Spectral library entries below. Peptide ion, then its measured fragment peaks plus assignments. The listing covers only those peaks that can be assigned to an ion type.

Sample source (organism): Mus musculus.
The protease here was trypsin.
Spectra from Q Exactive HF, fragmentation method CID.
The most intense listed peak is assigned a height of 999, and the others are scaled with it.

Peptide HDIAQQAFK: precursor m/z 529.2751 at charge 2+
peak 253.092 / 50 "b2"
peak 294.177 / 44 "y2"
peak 328.161 / 49 "AQQ internal"
peak 348.164 / 107 "b3-H2O"
peak 365.217 / 64 "y3"
peak 366.175 / 83 "b3"
peak 437.211 / 277 "b4"
peak 475.268 / 67 "y4-H2O"
peak 493.271 / 72 "y4"
peak 565.274 / 349 "b5"
peak 621.343 / 63 "y5"
peak 676.310 / 38 "b6-NH3"
peak 692.374 / 70 "y6"
peak 693.336 / 320 "b6"
peak 736.375 / 93 "a7"
peak 746.370 / 44 "b7-H2O"
peak 764.368 / 286 "b7"
peak 805.462 / 171 "y7"
peak 920.484 / 318 "y8"
peak 1057.539 / 999 "p"
Probability: 99%

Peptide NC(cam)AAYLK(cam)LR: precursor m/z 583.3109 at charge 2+
peak 275.084 / 543 "b2"
peak 288.202 / 124 "y2"
peak 328.109 / 61 "b3-H2O"
peak 346.119 / 80 "b3"
peak 400.127 / 49 "b4-NH3"
peak 473.319 / 249 "y3"
peak 526.289 / 88 "y8++"
peak 586.400 / 478 "y4"
peak 749.468 / 840 "y5"
peak 820.502 / 999 "y6"
peak 891.543 / 811 "y7"
peak 1051.580 / 71 "y8"
Probability: 90%